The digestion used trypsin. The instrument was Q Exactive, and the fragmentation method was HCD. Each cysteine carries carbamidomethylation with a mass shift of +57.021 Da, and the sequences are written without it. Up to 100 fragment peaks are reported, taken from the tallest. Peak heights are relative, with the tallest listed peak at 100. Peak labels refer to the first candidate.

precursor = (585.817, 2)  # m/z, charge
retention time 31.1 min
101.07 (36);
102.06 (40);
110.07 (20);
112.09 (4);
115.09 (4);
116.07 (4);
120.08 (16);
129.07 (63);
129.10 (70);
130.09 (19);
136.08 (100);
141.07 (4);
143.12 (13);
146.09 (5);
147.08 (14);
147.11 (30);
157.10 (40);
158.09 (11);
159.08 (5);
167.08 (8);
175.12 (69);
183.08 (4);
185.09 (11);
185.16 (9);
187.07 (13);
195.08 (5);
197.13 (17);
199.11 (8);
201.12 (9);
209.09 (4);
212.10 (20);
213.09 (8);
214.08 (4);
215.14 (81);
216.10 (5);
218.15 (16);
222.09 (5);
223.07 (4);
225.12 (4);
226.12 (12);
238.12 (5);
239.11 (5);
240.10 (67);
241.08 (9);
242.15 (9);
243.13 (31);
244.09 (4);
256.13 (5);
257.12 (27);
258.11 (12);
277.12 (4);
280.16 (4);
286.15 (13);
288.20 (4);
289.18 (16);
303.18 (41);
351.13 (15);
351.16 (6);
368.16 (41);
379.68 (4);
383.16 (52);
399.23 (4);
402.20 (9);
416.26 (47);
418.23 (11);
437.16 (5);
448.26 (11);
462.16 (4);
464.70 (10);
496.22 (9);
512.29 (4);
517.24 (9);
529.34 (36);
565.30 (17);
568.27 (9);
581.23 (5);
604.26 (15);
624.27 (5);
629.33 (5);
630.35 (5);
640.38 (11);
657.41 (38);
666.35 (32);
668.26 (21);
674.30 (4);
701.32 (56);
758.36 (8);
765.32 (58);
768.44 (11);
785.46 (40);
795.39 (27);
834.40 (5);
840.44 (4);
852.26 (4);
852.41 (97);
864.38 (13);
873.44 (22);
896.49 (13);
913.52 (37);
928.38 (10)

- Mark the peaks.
  y_1 +R 175.12, y_2 +Q 303.18, y_3 +L 416.26, y_4 +L 529.34, y_5 +Q 657.41, y_6 +Q 785.46, y_7 +Q 913.52, b_2 +EQ 258.11, y_1-NH3 158.09, y_3-NH3 399.23, y_5-NH3 640.38, y_6-NH3 768.44, b_2-H2O 240.10, b_2-NH3 241.08, b_3-H2O 368.16, b_4-H2O 496.22, b_5-H2O 624.27, a_1 102.06, imm(Q) 101.07, imm(R-NH3) 112.09

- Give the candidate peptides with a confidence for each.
  EQQQQLLQR
Estimated confidence: 99%

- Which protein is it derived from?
  MI domain-containing protein (D9Q98_006743, A0A9D4TKW0), residues 94 to 102.

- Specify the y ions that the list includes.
  y1, y2, y3, y4, y5, y6 and y7.

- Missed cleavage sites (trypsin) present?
  No missed cleavages.